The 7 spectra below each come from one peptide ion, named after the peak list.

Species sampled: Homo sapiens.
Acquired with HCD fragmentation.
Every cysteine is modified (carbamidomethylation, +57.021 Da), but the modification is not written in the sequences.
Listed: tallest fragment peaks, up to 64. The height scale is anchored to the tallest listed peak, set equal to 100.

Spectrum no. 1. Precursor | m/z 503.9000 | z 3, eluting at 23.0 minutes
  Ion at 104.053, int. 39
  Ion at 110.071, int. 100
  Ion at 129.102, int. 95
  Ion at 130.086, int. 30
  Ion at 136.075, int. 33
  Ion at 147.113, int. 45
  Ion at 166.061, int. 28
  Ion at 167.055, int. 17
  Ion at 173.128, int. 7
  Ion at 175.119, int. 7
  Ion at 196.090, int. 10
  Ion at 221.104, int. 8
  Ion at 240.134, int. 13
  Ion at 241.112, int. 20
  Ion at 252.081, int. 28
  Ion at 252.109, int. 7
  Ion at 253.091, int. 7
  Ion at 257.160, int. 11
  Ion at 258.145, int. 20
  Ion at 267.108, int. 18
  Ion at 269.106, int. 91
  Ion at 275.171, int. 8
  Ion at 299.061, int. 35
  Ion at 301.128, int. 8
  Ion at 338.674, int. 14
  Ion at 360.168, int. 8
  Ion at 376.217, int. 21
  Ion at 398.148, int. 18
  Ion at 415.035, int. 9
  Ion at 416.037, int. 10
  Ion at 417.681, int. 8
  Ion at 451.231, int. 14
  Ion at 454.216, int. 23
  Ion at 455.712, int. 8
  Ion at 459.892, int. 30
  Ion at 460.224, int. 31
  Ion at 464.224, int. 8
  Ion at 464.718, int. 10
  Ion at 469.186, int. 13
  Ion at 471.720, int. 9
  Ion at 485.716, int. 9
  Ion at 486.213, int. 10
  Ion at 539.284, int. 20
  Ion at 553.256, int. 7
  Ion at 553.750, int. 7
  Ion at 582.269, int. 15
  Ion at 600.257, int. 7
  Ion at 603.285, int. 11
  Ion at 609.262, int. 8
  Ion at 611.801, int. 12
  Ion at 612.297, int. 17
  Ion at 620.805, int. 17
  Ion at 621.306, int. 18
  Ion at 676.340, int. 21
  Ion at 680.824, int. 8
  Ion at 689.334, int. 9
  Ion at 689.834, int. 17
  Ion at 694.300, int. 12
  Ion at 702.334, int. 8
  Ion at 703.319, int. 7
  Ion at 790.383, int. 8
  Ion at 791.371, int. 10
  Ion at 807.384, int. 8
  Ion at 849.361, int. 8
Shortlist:
1) MHEALHN(deam)HYTQK (probable, 95%)
2) MHEALHNHYTQK selected as M+1 (unlikely, 5%)
Deamidation and a 13C precursor both add about 1 Da.
Mass error: -3.2 ppm; Neutral mass: 1508.678 Da; Residues whose order the peaks leave open: none
Marked peaks, taking the likeliest candidate: 110.071 (Imm-H); 129.102 (y1-H2O); 269.106 (b2); 147.113 (y1); 104.053 (Imm-M); 136.075 (Imm-Y); 460.224 (y11^3+); 130.086 (y1-NH3); 676.340 (y5); 376.217 (y3); 241.112 (a2); 258.145 (y2-NH3); 539.284 (y4); 398.148 (b3); 267.108 (int. HE); 612.297 (y10-H2O^2+); 689.834 (y11^2+); 582.269 (b5); 451.231 (int. HEAL); 338.674 (y5^2+); 469.186 (b4); 257.160 (y2-H2O); 486.213 (b8^2+); 791.371 (y6); 464.718 (y7^2+); 609.262 (b10-H2O^2+); 301.128 (int. HY); 275.171 (y2); 360.168 (b6^2+); 680.824 (y11-H2O^2+); 417.681 (b7^2+); 455.712 (y7-H2O^2+); 253.091 (int. HN(deam))

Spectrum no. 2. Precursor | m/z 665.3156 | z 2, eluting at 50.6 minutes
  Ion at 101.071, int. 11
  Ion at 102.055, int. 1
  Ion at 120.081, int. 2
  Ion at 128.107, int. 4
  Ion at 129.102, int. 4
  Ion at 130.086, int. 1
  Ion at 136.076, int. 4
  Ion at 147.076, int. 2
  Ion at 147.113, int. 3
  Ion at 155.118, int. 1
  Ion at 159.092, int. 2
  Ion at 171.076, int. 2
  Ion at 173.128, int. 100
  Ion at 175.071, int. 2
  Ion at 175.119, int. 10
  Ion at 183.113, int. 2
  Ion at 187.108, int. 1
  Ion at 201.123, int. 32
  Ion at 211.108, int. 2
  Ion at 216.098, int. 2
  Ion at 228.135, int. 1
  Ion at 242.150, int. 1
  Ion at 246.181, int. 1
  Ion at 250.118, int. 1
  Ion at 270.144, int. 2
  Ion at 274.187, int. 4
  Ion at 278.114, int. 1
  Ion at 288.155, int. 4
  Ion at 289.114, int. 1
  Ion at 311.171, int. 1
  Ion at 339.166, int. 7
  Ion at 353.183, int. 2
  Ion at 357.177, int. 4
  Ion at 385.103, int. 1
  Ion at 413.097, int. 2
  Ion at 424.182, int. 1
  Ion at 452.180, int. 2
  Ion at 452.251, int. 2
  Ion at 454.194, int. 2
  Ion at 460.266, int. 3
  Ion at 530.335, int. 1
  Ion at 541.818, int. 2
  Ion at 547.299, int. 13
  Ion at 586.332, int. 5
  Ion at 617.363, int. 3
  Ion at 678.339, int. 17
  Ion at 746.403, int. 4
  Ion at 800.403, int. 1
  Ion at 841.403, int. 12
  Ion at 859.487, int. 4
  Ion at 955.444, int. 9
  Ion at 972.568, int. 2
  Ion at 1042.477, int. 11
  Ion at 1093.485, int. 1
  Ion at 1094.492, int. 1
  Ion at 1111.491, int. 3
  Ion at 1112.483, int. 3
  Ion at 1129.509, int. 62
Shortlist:
1) TVSSNYMSWVR (confident, 99%)
Mass error: -1.3 ppm; Neutral mass: 1328.617 Da; Residues whose order the peaks leave open: T1-V2
Marked peaks: 173.128 (a2); 1129.509 (y9); 201.123 (b2); 678.339 (y5); 547.299 (y4); 841.403 (y6); 1042.477 (y8); 175.119 (y1); 955.444 (y7); 136.076 (Imm-Y); 357.177 (b4-H2O); 288.155 (b3); 274.187 (y2); 1112.483 (y9-NH3); 460.266 (y3); 1111.491 (y9-H2O); 183.113 (b2-H2O); 270.144 (b3-H2O); 147.076 (int. SS-CO); 452.180 (int. SSNY); 175.071 (int. SS); 159.092 (Imm-W); 250.118 (int. NY-CO); 289.114 (int. SSN); 187.108 (int. VS); 278.114 (int. NY)

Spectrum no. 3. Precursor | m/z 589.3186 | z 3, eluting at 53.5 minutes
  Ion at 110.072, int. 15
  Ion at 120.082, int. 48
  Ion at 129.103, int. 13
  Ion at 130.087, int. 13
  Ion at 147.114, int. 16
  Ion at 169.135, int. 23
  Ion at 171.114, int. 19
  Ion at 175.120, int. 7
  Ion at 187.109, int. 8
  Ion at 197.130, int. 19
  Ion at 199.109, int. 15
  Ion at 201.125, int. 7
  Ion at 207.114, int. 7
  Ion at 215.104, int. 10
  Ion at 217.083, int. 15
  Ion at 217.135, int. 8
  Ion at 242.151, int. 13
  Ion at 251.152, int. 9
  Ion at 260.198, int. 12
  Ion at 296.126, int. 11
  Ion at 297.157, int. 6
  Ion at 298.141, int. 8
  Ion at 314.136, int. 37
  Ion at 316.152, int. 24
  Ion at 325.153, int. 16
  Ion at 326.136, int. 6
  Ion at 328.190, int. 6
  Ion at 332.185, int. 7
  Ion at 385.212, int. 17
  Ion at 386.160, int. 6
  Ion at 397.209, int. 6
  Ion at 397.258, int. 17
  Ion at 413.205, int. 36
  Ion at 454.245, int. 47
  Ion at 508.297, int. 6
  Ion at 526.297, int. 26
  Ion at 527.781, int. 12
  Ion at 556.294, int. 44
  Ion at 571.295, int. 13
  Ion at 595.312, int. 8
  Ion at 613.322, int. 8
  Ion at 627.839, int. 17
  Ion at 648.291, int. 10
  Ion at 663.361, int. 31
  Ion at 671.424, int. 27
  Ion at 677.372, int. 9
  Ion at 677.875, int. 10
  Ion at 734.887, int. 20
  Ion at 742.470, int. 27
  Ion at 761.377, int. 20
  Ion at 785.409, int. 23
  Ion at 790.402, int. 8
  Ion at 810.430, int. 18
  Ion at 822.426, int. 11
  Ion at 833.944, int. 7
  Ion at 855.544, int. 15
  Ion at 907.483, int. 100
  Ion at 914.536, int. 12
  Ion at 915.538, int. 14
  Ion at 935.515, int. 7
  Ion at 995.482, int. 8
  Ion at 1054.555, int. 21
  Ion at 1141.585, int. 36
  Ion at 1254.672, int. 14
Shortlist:
1) VPTDVLSFPFHEHLK (confident, 99%)
Mass error: +8.0 ppm; Neutral mass: 1764.934 Da; Residues whose order the peaks leave open: none
Marked peaks: 907.483 (y7); 120.082 (Imm-F); 454.245 (y7^2+); 556.294 (y14^3+); 314.136 (int. PTD); 413.205 (b4); 1141.585 (y9); 663.361 (y5); 526.297 (y4); 316.152 (int. TDV); 785.409 (y13^2+); 169.135 (a2); 1054.555 (y8); 734.887 (y12^2+); 761.377 (int. PFHEHL); 171.114 (int. PT-CO); 197.130 (b2); 810.430 (y6); 385.212 (a4); 627.839 (y10^2+); 397.258 (y3); 147.114 (y1); 110.072 (Imm-H); 199.109 (int. PT); 217.083 (int. TD); 1254.672 (y10); 571.295 (y9^2+); 129.103 (y1-H2O); 130.087 (y1-NH3); 260.198 (y2); 527.781 (y8^2+); 296.126 (int. PTD-H2O); 648.291 (int. PFHEH); 215.104 (int. DV); 677.875 (y11^2+ isotope); 677.372 (y11^2+); 251.152 (int. HL); 187.109 (int. DV-CO); 613.322 (int. PTDVLS); 298.141 (int. TDV-H2O); 332.185 (y5^2+); 201.125 (int. LS); 833.944 (y14^2+); 328.190 (int. DVL); 397.209 (y6-NH3^2+)

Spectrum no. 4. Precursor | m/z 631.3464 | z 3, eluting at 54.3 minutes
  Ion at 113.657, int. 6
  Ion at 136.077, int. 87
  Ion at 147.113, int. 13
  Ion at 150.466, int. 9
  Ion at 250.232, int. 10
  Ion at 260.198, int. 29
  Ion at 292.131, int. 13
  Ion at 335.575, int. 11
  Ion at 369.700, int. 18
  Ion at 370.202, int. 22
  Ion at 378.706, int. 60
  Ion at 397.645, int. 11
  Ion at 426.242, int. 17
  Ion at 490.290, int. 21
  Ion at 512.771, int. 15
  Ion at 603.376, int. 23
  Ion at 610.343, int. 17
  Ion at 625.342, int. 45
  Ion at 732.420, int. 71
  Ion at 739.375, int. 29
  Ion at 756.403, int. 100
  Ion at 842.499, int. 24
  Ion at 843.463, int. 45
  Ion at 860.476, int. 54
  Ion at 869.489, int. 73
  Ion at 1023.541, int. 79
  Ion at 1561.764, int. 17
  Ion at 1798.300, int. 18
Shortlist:
1) (ac)-KSKLQEIYQELTELK (probable, 90%)
Mass error: -6.8 ppm; Neutral mass: 1891.017 Da; Residues whose order the peaks leave open: K1-I7, T12-E13
Marked peaks: 136.077 (Imm-Y); 1023.541 (y8); 732.420 (y6); 860.476 (y7); 625.342 (parent-H2O^3+); 260.198 (y2); 603.376 (y5); 370.202 (b6-NH3^2+); 490.290 (y4); 147.113 (y1); 292.131 (int. YQ)

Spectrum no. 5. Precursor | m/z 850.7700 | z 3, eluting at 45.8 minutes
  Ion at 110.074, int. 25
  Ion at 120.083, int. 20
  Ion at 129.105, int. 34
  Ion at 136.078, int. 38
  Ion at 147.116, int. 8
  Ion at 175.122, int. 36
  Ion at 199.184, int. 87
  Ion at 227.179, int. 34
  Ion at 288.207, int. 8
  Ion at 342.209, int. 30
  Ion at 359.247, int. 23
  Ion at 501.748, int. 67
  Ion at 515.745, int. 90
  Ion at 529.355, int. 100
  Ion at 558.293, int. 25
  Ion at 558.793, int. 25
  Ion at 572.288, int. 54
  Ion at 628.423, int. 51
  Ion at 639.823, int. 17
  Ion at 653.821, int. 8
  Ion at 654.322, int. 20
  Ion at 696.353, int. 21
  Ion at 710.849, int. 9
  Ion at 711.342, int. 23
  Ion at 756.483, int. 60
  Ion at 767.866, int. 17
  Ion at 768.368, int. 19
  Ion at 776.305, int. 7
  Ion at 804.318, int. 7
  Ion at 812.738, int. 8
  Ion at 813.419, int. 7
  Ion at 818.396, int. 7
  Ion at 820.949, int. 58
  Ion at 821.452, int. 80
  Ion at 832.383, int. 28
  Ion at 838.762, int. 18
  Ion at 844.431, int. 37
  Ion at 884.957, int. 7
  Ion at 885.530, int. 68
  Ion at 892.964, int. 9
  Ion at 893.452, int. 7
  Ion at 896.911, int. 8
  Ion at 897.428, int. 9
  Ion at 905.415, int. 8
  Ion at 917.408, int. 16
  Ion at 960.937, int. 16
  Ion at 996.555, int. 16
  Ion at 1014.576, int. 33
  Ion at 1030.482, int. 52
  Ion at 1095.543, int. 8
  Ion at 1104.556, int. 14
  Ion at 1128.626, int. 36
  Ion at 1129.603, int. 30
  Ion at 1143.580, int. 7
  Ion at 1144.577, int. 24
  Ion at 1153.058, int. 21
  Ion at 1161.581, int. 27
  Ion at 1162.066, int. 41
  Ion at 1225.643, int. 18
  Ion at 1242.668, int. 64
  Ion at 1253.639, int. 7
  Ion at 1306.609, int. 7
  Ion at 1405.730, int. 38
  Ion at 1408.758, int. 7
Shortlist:
1) (ac)-FRHIDSAYLYNNEEQVGLAIR (confident, 99%)
Mass error: +8.6 ppm; Neutral mass: 2549.288 Da; Residues whose order the peaks leave open: F1-L9, G17-L18
Marked peaks: 529.355 (y5); 885.530 (y8); 1242.668 (y11); 756.483 (y7); 628.423 (y6); 136.078 (Imm-Y); 1405.730 (y12); 1128.626 (y10); 175.122 (y1); 1014.576 (y9); 110.074 (Imm-H); 359.247 (y3); 120.083 (Imm-F); 1225.643 (y11-NH3); 996.555 (y9-H2O); 288.207 (y2)

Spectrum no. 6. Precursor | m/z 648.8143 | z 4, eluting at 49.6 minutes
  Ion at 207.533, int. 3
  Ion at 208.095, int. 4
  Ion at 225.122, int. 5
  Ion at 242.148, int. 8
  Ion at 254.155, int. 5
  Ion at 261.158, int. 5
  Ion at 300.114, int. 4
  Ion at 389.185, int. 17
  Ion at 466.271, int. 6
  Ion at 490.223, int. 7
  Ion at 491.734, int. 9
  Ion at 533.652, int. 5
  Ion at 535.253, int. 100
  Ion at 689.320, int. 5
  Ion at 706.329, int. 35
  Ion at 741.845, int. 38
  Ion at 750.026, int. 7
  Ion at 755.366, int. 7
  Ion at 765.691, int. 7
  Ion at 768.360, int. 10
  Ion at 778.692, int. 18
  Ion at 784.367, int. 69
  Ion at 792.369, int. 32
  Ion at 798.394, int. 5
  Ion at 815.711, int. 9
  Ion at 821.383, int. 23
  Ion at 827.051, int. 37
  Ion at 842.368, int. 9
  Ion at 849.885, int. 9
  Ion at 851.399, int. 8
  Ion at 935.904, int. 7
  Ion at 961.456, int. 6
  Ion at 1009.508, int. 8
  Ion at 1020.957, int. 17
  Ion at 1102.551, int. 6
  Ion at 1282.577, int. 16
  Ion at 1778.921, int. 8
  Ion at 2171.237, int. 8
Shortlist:
1) IQGPRGLGDDTALNDARLFCCRS (probable, 90%)
Mass error: -2.0 ppm; Neutral mass: 2591.228 Da; Residues whose order the peaks leave open: G3-R5, G6-L7, G8-D9, L13-D15, A16-R17, L18-S23
Marked peaks: 535.253 (y8^2+); 784.367 (y21^3+); 741.845 (y12^2+); 827.051 (y22^3+); 706.329 (y11^2+); 792.369 (y13^2+); 1020.957 (y18^2+); 842.368 (y6); 849.885 (y14^2+); 1009.508 (b10); 242.148 (b2); 935.904 (y16^2+); 261.158 (int. LF); 225.122 (b2-NH3)

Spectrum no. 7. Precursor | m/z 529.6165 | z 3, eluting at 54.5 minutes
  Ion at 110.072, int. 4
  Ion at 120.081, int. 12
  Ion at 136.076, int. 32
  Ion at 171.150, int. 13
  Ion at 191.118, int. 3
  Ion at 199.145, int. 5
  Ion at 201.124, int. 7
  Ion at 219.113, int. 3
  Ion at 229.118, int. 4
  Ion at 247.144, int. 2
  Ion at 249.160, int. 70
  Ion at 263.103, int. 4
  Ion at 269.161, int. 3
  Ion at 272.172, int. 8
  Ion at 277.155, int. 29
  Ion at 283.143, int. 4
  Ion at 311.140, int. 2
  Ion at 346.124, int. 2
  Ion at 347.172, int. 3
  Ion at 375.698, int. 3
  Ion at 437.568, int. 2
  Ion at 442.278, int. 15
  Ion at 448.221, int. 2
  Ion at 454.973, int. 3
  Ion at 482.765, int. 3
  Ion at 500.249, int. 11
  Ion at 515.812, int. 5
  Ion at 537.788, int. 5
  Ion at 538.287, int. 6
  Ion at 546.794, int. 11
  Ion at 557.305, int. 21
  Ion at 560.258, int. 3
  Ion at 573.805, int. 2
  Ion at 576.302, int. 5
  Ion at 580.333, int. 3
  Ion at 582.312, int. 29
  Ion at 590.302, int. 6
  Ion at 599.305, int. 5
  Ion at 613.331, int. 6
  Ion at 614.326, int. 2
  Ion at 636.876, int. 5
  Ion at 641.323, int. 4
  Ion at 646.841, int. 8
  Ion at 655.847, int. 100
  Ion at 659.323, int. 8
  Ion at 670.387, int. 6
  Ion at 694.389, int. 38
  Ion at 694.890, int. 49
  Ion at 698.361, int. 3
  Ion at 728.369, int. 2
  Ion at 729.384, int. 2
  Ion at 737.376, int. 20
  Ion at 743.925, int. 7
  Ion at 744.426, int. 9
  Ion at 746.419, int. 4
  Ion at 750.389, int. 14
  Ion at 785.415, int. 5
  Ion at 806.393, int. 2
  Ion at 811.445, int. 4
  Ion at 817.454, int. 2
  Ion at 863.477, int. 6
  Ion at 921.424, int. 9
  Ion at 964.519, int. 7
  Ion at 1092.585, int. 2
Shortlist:
1) LYFAQTLHIGSSHL (confident, 99%)
Mass error: +1.5 ppm; Neutral mass: 1585.828 Da; Residues whose order the peaks leave open: G10-S12
Marked peaks: 655.847 (y12^2+); 249.160 (a2); 136.076 (Imm-Y); 582.312 (y11^2+); 277.155 (b2); 737.376 (y13^2+); 750.389 (y7); 120.081 (Imm-F); 546.794 (y10^2+); 500.249 (y5); 646.841 (y12-H2O^2+); 964.519 (y9); 613.331 (y6); 863.477 (y8); 538.287 (y10-H2O^2+ isotope); 537.788 (y10-H2O^2+); 283.143 (int. YF-CO); 110.072 (Imm-H); 269.161 (y2); 347.172 (int. FAQ); 219.113 (int. FA); 191.118 (int. FA-CO); 482.765 (y9^2+); 375.698 (y7^2+); 1092.585 (y10); 311.140 (int. YF); 728.369 (b13^2+); 448.221 (int. FAQT); 437.568 (y12^3+); 573.805 (y11-NH3^2+)